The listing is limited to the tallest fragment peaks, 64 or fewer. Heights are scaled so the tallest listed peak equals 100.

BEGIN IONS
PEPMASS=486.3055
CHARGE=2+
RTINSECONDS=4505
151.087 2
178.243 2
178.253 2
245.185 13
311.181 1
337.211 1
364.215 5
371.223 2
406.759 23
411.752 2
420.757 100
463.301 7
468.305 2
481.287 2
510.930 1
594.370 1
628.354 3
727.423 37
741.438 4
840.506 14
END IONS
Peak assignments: [(420.757, "b8^2+"), (727.423, "b7"), (840.506, "b8"), (245.185, "y2"), (364.215, "b7^2+"), (628.354, "b6"), (411.752, "b8-H2O^2+"), (481.287, "b5"), (311.181, "b3")]
Best hit: GPRAVFVLL, probability 99%
Mods: none
Elemental formula: C47H78N12O10
Monoisotopic mass: 970.5964 Da
Share of listed intensity explained: 79%
Bonds covered: 5 of 8
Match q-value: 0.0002
Organism: Homo sapiens
Residues the ladder does not order: G1-R3, A4-V5

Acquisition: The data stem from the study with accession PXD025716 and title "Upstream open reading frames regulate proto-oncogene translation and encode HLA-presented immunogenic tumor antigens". Species: Homo sapiens. Sample details: material: CD34-enriched hematopoietic progenitor cells from mobilized blood; clinical group: benign (no hematological malignancy); extract: HLA class I peptides (W6/32 immunoaffinity); method: nano-LC-MS/MS, Orbitrap Fusion Lumos, CID, positive. Measurement was carried out with no protease digestion. Ion dissociation was performed by CID.